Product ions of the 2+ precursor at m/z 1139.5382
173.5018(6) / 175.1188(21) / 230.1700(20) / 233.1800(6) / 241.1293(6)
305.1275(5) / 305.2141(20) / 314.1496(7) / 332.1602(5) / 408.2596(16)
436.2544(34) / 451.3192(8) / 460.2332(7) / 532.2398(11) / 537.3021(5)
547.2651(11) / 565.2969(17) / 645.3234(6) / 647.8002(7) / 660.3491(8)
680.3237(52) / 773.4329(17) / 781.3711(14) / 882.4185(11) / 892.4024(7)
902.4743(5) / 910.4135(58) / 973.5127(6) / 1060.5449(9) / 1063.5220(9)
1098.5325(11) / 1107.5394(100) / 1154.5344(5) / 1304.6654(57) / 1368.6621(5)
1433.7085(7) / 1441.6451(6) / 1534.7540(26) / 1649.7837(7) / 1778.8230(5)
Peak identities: y1 +R (175.1188), y12 (1368.6621), b1 +(tmtpro)-M (436.2544), b2 +E (565.2969), b3 +D (680.3237), b4 +T (781.3711), b5 +E (910.4135), b7 +PF (1154.5344), b10 +SAE (1441.6451), y2-NH3 (305.1275), y4-CH4SO (460.2332), y5-CH4SO (547.2651), y6-CH4SO (660.3491), y7-CH4SO (773.4329), y8-CH4SO (902.4743), y9-CH4SO (973.5127), y10-CH4SO (1060.5449), y12-CH4SO (1304.6654), y13-CH4SO (1433.7085), y14-CH4SO (1534.7540), y15-CH4SO (1649.7837), y16-CH4SO (1778.8230), b5-H2O (892.4024), a1 (408.2596), a2 (537.3021), a5 (882.4185), precursor-CH4SO 2+ (1107.5394), int PFS-H2O (314.1496), int PFS (332.1602), int PFSAE (532.2398), int PFSAEL (645.3234), cleaved tag (305.2141)
Interpretation: (tmtpro)-MEDTEPFSAELLSAMM(ox)R
Confidence: 0.80
Competing matches: (tmtpro)-MEDTEPFSAELLSAM(ox)MR (0.20)
Protein match: Guanine nucleotide-binding protein G(o) subunit alpha (Gnao1, P59215)
Protein's organism: Rattus norvegicus
Measured neutral mass: 2277.062 Da

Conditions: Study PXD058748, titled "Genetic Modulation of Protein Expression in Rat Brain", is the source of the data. Sample species: Rattus norvegicus. Proteolytic enzyme: trypsin. Fragmentation: HCD; instrument: Orbitrap Fusion.